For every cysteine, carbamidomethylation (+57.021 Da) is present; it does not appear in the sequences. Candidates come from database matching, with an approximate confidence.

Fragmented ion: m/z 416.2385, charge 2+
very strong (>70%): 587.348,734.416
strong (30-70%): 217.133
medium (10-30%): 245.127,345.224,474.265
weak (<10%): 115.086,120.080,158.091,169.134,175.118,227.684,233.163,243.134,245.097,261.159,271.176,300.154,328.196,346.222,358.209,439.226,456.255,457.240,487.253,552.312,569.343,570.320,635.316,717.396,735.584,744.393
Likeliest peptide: PFLEGLR - almost certain
Chemical formula: C39H62N10O10
Calculated monoisotopic mass: 830.4650 Da
Error: -3.1 ppm
Observed mass: 830.462 Da
Cleavage: one end was not made by the enzyme
Order taken from the database: G5-L6
Matched peaks: 175.118 = y1 | 345.224 = y3 | 474.265 = y4 | 587.348 = y5 | 734.416 = y6 | 245.127 = b2 | 358.209 = b3 | 487.253 = b4 | 158.091 = y1-NH3 | 271.176 = y2-NH3 | 328.196 = y3-NH3 | 456.255 = y4-H2O | 457.240 = y4-NH3 | 569.343 = y5-H2O | 570.320 = y5-NH3 | 717.396 = y6-NH3 | 217.133 = a2 | 233.163 = internal FL-CO | 243.134 = internal LE | 261.159 = internal FL | 300.154 = internal LEG | 120.080 = imm. F

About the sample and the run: Material from Homo sapiens was analysed. Experimental condition: material: colon biopsy tissue; clinical group: severe ulcerative colitis; treatment: none (no infliximab history). Protease: trypsin. Tandem mass spectra were obtained on Orbitrap Exploris 480 by means of HCD fragmentation.